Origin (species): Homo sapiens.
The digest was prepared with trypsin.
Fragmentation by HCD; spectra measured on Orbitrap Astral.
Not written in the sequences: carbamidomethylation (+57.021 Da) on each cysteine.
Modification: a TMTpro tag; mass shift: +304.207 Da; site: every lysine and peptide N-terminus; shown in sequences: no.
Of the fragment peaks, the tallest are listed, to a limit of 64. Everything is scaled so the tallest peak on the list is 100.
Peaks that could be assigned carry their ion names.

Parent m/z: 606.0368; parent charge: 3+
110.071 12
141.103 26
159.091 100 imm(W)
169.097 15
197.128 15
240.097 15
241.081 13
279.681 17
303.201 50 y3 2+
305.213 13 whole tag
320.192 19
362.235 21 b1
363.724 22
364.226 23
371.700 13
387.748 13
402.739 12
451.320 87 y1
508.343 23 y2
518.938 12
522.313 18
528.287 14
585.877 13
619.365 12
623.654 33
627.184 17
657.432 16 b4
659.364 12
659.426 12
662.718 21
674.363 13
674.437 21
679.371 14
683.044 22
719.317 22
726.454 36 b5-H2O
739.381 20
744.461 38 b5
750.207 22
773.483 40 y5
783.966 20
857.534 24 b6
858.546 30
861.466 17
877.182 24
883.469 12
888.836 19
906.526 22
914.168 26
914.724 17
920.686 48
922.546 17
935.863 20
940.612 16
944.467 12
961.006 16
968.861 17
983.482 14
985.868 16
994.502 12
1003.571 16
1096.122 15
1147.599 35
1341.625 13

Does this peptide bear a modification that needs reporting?
Nope.

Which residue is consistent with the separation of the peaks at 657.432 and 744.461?
They sit 87.029 apart, and that matches serine (S) (residue mass 87.032).

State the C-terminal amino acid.
Lysine, written K.

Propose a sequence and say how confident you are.
GPVVSLWPAPGK (almost certain, 99%)

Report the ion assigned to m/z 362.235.
mz=362.235; ion=b1; description=the first residue (G), charge 1+

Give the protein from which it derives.
Glycerophosphocholine cholinephosphodiesterase ENPP6 (ENPP6, Q6UWR7), residues 271 to 282.